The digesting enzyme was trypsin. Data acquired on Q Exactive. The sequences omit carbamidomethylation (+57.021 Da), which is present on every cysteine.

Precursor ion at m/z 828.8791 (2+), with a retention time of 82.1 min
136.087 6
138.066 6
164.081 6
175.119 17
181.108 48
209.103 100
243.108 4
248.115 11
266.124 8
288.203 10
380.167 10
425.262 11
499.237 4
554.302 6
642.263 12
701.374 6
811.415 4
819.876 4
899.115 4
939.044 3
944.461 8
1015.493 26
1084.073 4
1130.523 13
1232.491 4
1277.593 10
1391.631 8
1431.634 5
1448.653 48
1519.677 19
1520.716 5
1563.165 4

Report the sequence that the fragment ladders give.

The precursor appears at m/z 828.8791 with charge 2+; its neutral mass is 1655.744 Da.

The y series goes from the C-terminus, and its starting value is water plus a proton (19.018):
y1 175.119: +156.101 = R
y2 288.203: +113.084 = L/I
y3 425.262: +137.059 = H
y4 554.302: +129.040 = E
y5 701.374: +147.072 = F
y7 944.461: +243.087 = maybe D + Q, or E + N, or G + W; order not shown
y8 1015.493: +71.032 = A
y9 1130.523: +115.030 = D
y10 1277.593: +147.070 = F
y11 1391.631: +114.038 = N
y12 1448.653: +57.022 = G
y13 1519.677: +71.024 = A
Last y -> MH+ (whole peptide): 137.07 = H

b series, N-terminal end first, starting from the mass of a proton (1.007):
b2 209.103: +208.096 = maybe A + H; order not shown
b3 266.124: +57.021 = G
b4 380.167: +114.043 = N
b6 642.263: +262.096 = maybe D + F, or M + M; order not shown
b 1232.491: +590.228 = a gap, not read here
The last b ion falls 406.25 short of MH+ minus water, which corresponds to a gap, not read here

The steps fix HAGNFDA[243.087]FEHLR, where a mass stands for residues that they leave open. Each L may be isoleucine.

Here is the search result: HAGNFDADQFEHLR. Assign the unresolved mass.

Gap 243.087 -> DQ (243.086)
The peptide's calculated mass is 1655.744 Da.

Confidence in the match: 99%
Peak labels: {"y1": 175.119, "a2": 181.108, "b2": 209.103, "AGN internal": 243.108, "b3-18": 248.115, "b3": 266.124, "y2": 288.203, "b4": 380.167, "y3": 425.262, "y4": 554.302, "b6": 642.263, "y5": 701.374, "y6-18": 811.415, "p-18(2+)": 819.876, "y7": 944.461, "y8": 1015.493, "y9": 1130.523, "b11": 1232.491, "y10": 1277.593, "y11": 1391.631, "y12-17": 1431.634, "y12": 1448.653, "y13": 1519.677}